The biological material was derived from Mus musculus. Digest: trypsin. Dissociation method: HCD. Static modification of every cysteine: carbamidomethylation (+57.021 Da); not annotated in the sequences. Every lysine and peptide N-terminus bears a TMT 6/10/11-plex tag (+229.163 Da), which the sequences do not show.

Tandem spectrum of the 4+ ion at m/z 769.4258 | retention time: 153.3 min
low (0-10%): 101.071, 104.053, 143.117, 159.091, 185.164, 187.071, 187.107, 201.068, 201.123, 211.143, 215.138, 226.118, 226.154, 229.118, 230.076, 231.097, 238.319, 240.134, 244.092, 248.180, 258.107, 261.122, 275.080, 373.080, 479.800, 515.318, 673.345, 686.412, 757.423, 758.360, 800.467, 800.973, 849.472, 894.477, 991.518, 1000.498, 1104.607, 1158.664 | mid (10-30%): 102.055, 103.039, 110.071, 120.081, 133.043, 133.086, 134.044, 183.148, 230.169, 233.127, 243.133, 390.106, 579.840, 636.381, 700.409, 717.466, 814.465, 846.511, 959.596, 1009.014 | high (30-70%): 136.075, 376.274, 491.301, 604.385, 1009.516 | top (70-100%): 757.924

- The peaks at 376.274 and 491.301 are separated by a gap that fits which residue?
  Observed 115.027, residue mass 115.027, matched to aspartate (D).

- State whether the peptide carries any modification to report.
  No, there is none to report.

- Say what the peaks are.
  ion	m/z
y1 +K	376.274
y2 +D	491.301
y3 +L	604.385
y4 +L	717.466
y5 +E	846.511
y6 +L	959.596
b4^2	479.800
b5^2 +A	515.318
b6 +E	1158.664
b6^2	579.840
b7^2 +L	636.381
b8^2 +Q	700.409
b9^2 +D	757.924
b10^2 +I	814.465
b11^2 +C	894.477
b13^2 +ND	1009.014
b13-17^2	1000.498
internal DI-28	201.123
internal IE-28	215.138
internal DI	229.118
internal ND	230.076
internal IE	243.133
internal QD	244.092
internal CN	275.080
internal CND	390.106
immonium Q	101.071
immonium E	102.055
immonium C(cam)	133.043
intact tag	230.169
b13^2 M+1	1009.516

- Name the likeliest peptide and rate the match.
  EKIEAELQDICNDVLELLDK
Probability correct: 0.99

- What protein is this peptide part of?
  14-3-3 protein beta/alpha (Ywhab, Q9CQV8), residues 86 to 105.

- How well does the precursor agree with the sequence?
  Taking 769.4279 as the calculated m/z, the error equals -2.7 ppm.

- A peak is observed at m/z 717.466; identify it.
  m/z 717.466 is y4: the last 4 residues (LLDK), charge 1+.